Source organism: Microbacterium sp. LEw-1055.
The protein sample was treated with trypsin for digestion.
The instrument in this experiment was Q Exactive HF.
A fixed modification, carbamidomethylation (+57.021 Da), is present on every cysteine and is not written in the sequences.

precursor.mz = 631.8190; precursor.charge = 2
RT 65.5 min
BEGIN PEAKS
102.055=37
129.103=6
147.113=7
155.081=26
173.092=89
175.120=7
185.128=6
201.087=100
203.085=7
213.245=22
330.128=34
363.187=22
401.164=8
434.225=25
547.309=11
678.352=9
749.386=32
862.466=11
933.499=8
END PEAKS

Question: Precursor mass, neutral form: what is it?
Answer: 1261.623 Da, which is the difference m/z − 1.00728 multiplied by 2.

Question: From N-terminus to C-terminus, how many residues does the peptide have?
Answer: Number of residues: 12.

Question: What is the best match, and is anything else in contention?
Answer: AEEAIAMIASEK
Posterior probability: 0.99

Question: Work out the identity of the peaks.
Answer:
102.055: Imm-E
129.103: y1-H2O
147.113: y1
173.092: a2
185.128: int(AI)
201.087: b2
203.085: int(AM)
330.128: b3
363.187: y3
401.164: b4
434.225: y4
547.309: y5
678.352: y6
749.386: y7
862.466: y8
933.499: y9

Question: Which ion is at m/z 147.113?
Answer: m/z 147.113 is assigned as y1, that is, the last residue (K), charge 1+.

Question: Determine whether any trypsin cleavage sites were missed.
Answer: No site was missed.

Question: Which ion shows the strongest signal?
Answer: Peak m/z 201.087 -> b2: the first 2 residues (AE), charge 1+.

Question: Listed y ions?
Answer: y1, y3, y4, y5, y6, y7, y8 and y9.